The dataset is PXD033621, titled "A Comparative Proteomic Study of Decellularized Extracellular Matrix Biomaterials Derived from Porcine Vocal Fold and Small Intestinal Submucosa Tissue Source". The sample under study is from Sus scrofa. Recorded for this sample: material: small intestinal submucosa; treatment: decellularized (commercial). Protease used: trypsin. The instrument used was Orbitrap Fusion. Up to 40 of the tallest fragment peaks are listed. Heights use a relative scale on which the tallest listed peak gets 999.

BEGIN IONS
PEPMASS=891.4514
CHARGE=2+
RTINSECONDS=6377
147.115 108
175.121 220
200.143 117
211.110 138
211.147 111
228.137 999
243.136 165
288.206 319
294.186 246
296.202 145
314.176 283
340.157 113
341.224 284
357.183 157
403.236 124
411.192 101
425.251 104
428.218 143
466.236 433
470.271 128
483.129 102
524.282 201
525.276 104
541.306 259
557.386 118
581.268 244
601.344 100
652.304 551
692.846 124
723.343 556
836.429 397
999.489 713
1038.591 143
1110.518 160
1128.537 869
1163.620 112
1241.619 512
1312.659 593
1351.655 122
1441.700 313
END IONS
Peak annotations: 228.14 is b2; 1128.54 is y10; 999.49 is y9; 1312.66 is y12; 723.34 is y7; 652.30 is y6; 1241.62 is y11; 466.24 is y4; 836.43 is y8; 1441.70 is y13; 341.22 is b3; 314.18 is internal-LEA; 541.31 is b5; 294.19 is y2; 581.27 is y5; 524.28 is b5-NH3; 243.14 is internal-LE; 1110.52 is y10-H2O; 357.18 is internal-NLE; 428.22 is internal-NLEA; 211.11 is b2-NH3; 470.27 is b4; 200.14 is a2; 147.12 is y1
Interpretation: LNLEAIEYLAADGDFK [near certain, 99%]
Modified residues: none
Elemental formula: C81H124N18O27
Calculated mass: 1780.8883 Da
Share of listed intensity explained: 80%
Bond coverage: 13 of 15
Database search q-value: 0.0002
Observed mass: 1780.888 Da